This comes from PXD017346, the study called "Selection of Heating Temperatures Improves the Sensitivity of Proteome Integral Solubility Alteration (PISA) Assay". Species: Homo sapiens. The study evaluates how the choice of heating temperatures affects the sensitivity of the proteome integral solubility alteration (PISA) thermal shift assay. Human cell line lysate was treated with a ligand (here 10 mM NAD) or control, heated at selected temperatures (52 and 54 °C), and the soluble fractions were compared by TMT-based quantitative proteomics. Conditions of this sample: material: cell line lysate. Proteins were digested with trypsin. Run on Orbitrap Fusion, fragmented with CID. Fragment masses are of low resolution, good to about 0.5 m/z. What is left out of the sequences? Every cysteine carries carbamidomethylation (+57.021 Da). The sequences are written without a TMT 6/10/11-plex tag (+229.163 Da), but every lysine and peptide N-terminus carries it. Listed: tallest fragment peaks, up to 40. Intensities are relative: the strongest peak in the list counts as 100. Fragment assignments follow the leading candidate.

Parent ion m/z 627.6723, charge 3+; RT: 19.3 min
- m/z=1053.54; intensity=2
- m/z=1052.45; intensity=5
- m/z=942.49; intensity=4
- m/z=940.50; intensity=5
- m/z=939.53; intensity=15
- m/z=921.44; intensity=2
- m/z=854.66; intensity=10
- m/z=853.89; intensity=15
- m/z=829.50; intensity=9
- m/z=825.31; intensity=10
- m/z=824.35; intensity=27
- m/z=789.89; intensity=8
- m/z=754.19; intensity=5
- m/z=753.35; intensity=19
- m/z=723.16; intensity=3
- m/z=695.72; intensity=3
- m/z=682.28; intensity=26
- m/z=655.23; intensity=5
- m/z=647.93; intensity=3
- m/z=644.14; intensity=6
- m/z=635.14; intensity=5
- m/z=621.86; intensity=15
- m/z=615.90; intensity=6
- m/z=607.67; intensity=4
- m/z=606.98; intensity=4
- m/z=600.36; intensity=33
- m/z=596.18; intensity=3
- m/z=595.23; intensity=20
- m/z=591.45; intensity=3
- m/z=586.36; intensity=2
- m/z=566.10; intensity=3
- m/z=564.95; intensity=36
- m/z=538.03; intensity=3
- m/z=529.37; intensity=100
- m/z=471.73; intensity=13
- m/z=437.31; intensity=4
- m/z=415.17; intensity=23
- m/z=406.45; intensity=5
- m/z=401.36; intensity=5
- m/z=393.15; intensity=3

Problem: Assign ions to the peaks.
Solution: {"415.17": "b_6++ or a_2", "437.31": "y_3", "471.73": "b_7++", "529.37": "b_8++", "564.95": "b_9++", "595.23": "y_5", "596.18": "y_5 iso1", "600.36": "b_10++", "621.86": "prec-H2O+++", "682.28": "y_6", "753.35": "y_7", "754.19": "y_7 iso1", "824.35": "y_8", "825.31": "y_8 iso1", "829.50": "b_6", "853.89": "b_15++", "939.53": "y_9", "940.50": "y_9 iso1", "942.49": "b_7", "1052.45": "y_10", "1053.54": "y_10 iso1"}

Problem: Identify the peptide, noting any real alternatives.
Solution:
  RGVSTVIDAASGTFDR (prob. 99%)

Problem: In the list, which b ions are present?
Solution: b6, b7, b8, b9, b10 and b15.